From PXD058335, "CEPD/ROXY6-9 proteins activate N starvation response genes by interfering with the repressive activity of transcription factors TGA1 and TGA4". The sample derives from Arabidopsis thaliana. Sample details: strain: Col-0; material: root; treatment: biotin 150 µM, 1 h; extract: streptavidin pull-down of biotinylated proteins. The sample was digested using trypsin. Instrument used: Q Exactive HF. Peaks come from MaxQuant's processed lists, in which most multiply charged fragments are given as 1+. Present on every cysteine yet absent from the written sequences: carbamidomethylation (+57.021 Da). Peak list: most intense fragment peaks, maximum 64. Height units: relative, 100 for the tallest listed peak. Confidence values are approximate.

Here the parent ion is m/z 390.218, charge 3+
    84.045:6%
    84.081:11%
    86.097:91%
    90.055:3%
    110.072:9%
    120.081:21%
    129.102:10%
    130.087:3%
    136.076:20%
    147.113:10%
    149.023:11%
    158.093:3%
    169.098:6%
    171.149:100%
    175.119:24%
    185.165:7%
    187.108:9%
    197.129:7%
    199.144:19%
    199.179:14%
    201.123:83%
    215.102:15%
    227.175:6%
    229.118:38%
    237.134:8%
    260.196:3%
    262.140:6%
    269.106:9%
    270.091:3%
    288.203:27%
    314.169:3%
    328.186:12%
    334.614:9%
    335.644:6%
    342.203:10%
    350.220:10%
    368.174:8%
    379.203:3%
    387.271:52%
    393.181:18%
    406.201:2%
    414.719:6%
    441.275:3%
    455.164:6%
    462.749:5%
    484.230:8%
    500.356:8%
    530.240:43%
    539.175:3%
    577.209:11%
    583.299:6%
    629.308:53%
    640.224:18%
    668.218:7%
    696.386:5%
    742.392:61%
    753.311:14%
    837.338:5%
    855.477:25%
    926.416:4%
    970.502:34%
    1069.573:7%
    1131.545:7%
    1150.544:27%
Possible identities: {"VVDLIVHMS(+27.99)K": "fairly confident"}
Mods: formylation on S9
Chemical formula: C52H89N13O15S
Monoisotopic mass: 1167.6322 Da
Cleavages seen: 9 of 9
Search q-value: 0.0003
Precursor neutral mass: 1167.632 Da
Order not fixed by the main ion series: none
Peak assignments:
  84.081 imm(K-NH3)
  86.097 imm(L/I)
  110.072 imm(H)
  129.102 y1-H2O
  130.087 y1-NH3
  147.113 y1
  171.149 a2
  187.108 internal VD-CO
  199.144 b2
  199.179 internal LI-CO
  201.123 internal DL-CO
  215.102 internal VD
  227.175 internal LI
  229.118 internal DL
  237.134 internal VH
  262.140 y2
  269.106 internal HM
  314.169 b3
  328.186 internal VDL
  342.203 internal DLI
  350.220 internal IVH
  368.174 internal VHM
  393.181 y3
  530.240 y4
  629.308 y5
  742.392 y6
  855.477 y7
  970.502 y8
  1069.573 y9